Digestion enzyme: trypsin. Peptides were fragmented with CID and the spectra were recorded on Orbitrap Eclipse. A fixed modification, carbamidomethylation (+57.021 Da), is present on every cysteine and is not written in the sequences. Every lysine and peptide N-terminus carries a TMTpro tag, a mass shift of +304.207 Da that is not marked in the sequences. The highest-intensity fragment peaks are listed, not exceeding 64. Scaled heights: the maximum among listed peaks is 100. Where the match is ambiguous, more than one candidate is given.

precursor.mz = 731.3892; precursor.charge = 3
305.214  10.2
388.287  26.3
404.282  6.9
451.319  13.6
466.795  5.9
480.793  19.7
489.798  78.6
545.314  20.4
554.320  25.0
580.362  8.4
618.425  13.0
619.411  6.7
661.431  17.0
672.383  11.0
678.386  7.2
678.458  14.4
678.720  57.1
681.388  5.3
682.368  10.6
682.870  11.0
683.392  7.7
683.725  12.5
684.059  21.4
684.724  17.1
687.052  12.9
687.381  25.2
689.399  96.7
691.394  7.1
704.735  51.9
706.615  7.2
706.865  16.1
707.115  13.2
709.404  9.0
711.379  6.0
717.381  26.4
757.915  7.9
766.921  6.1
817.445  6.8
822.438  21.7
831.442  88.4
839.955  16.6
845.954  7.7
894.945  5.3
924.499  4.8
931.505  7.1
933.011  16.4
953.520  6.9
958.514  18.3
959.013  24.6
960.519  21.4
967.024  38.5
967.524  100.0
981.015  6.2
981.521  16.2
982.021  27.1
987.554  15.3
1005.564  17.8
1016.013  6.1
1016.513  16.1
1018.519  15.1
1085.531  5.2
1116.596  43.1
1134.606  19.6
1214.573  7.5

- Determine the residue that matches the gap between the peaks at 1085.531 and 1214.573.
  The observed gap, 129.042, agrees with the residue mass of glutamate (E), 129.043.

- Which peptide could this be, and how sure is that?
  VTRS[+79.9663]QEELREEK (98%)

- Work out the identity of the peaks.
    489.80 y5²⁺
  1116.60 b7-H3PO4
  717.38 y9-H3PO4²⁺
  554.32 y6²⁺
  822.44 b11-H3PO4²⁺
  545.31 y6-H2O²⁺
  480.79 y5-H2O²⁺
  661.43 b3
  987.55 b6-H3PO4
  451.32 y1
  682.87 y8²⁺
  305.21 intact tag
  709.40 y3
  580.36 y2
  757.92 b10-H3PO4²⁺
  845.95 y11-H3PO4²⁺
  1214.57 b7
  691.39 y3-H2O
  404.28 b1
  894.95 y11²⁺
  1085.53 b6